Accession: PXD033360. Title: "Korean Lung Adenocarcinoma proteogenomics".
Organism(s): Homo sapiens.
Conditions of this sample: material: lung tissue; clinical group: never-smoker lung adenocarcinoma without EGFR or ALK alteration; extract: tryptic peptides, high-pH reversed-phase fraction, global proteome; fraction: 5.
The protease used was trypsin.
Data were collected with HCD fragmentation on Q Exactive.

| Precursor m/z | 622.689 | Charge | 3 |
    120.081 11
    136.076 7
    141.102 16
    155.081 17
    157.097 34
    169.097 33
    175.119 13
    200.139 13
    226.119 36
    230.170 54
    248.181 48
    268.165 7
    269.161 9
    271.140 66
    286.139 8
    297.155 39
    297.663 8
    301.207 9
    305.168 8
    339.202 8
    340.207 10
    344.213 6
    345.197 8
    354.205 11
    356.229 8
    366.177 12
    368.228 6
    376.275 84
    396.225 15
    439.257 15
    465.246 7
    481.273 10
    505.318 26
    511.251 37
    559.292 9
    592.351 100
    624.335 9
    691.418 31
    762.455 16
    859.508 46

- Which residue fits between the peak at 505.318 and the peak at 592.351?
  With a residue mass of 87.032, serine (S) matches the gap of 87.033.

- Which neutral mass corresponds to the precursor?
  The expression (m/z − 1.00728) × 3 evaluates to 1865.045 Da.

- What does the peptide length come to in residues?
  17 residues long.

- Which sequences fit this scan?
  GVNLPGAAVDLPAVSEK[+229.1629] - 0.99

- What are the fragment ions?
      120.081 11 ?
    136.076 7 ?
    141.102 16 internal PA-CO
    155.081 17 internal PG
    157.097 34 b2
    169.097 33 internal PA
    175.119 13 ?
    200.139 13 ?
    226.119 36 internal PGA
    230.170 54 cleaved tag
    248.181 48 ?
    268.165 7 internal LPG
    269.161 9 ?
    271.140 66 b3
    286.139 8 internal AVD
    297.155 39 internal PGAA
    297.663 8 ?
    301.207 9 ?
    305.168 8 ?
    339.202 8 internal LPGA
    340.207 10 ?
    344.213 6 ?
    345.197 8 ?
    354.205 11 ?
    356.229 8 ?
    366.177 12 ?
    368.228 6 ?
    376.275 84 y1
    396.225 15 internal PGAAV
    439.257 15 ?
    465.246 7 ?
    481.273 10 b5
    505.318 26 y2
    511.251 37 internal PGAAVD
    559.292 9 ?
    592.351 100 y3
    624.335 9 ?
    691.418 31 y4
    762.455 16 y5
    859.508 46 y6

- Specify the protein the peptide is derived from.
  Pyruvate kinase PKM (PKM, P14618), residues 208 to 224.